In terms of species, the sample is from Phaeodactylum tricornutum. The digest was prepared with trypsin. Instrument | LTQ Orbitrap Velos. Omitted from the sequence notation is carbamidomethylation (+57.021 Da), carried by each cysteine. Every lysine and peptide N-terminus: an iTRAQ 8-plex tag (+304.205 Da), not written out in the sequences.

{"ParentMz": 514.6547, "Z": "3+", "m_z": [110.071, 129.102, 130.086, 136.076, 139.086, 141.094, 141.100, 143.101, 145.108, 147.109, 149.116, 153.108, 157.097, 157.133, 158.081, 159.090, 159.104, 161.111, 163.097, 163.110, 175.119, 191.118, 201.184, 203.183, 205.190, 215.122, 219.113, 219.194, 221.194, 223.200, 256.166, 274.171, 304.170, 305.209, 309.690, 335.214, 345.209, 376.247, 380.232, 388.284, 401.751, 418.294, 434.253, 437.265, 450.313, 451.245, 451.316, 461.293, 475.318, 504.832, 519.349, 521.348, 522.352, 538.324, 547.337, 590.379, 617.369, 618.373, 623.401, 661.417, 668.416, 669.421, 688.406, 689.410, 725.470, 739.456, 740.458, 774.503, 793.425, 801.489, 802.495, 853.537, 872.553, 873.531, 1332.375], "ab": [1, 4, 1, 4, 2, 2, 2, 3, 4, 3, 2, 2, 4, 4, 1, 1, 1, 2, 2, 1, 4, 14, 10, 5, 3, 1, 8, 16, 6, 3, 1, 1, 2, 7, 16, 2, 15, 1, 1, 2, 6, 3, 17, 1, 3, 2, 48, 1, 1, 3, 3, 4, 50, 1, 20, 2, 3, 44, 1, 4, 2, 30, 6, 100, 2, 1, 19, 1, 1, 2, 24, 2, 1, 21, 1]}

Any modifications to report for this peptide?
The answer is no.

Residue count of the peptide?
It has 9 residues.

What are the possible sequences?
EIAAIAFAK, probability 99%

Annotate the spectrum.
internal-AF-CO 191.118
internal-AF 219.113
internal-IAA 256.166
cleaved tag 305.209
y3^2 335.214
b1 434.253
y1 451.316
y2 522.352
b2 547.337
a3 590.379
b3 618.373
a4 661.417
y3 669.421
b4 689.410
y4 740.458
a5 774.503
b5 802.495
y5 853.537
b6 873.531